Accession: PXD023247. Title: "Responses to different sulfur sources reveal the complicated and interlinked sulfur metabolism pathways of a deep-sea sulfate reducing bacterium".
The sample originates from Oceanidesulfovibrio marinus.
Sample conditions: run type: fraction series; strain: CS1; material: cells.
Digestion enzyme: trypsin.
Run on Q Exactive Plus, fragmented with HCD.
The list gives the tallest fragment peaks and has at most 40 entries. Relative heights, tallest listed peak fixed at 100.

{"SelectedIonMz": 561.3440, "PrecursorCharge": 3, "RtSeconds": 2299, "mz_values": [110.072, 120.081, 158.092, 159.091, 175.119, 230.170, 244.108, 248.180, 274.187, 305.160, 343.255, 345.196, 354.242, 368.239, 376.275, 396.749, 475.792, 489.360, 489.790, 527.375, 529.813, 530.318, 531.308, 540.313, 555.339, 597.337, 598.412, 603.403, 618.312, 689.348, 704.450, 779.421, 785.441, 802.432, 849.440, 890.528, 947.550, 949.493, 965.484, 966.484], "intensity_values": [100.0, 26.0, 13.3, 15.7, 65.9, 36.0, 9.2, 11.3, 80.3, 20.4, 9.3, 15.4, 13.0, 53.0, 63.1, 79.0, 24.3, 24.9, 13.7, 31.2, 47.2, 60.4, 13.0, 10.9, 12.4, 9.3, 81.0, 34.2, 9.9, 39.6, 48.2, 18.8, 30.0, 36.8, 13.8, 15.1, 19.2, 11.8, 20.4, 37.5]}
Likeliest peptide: [TMT6plex]-ILAAHGWTNIK[TMT6plex] (0.99)
Mods: a TMT 6/10/11-plex tag on the N-terminus and a TMT 6/10/11-plex tag on K11; Calculated monoisotopic mass: 1681.0081 Da; Error: +1.2 ppm; Share of listed intensity explained: 53%; Precursor neutral mass: 1681.010 Da; Order taken from the database: L2-A3
Annotation:
- imm H, 110.072
- imm W, 159.091
- whole tag, 230.170
- int GW, 244.108
- b1, 343.255
- b5++, 368.239
- y1, 376.275
- b6++, 396.749
- y2, 489.360
- b7++, 489.790
- b3, 527.375
- b8-H2O++, 531.308
- b8++, 540.313
- precursor-H2O+++, 555.339
- b9++, 597.337
- b4, 598.412
- y3, 603.403
- y4, 704.450
- y5, 890.528
- y6, 947.550